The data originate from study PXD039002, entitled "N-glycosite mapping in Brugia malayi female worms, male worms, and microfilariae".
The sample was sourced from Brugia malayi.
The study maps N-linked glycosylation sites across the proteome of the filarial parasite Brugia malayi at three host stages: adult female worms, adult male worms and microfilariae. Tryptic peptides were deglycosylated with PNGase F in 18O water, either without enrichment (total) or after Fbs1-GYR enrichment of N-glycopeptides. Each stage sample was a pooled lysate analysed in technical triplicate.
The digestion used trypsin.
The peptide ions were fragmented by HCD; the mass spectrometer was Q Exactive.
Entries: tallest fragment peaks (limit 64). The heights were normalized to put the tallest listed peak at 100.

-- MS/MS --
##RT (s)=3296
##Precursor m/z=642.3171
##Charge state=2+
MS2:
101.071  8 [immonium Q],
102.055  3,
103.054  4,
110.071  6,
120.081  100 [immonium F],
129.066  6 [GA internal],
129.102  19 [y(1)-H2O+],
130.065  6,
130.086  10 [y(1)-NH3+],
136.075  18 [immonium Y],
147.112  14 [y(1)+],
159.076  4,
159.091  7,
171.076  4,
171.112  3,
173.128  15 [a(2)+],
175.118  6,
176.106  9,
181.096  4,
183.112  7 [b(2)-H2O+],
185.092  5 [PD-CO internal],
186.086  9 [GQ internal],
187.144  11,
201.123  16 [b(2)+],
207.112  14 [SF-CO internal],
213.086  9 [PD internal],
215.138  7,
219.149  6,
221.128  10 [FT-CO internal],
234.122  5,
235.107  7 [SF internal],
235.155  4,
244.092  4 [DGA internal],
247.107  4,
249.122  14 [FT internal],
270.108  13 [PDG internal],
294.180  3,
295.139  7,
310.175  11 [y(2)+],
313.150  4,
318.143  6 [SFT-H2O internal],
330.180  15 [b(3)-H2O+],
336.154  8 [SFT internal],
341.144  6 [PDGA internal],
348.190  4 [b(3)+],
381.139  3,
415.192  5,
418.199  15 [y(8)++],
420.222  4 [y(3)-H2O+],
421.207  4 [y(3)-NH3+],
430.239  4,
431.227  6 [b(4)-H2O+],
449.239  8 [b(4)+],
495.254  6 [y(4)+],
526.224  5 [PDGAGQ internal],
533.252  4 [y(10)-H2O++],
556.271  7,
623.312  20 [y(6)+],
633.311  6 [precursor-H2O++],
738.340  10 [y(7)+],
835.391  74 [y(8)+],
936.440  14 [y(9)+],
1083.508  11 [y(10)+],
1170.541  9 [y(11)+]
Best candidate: ISFTPDGAGQYK (99%)
Molecular formula: C58H86N14O19 | Intensity explained: 81% | Organism: Brugia malayi | Precursor neutral mass: 1282.620 Da | Order not shown by the fragments: G7-A8, G9-Q10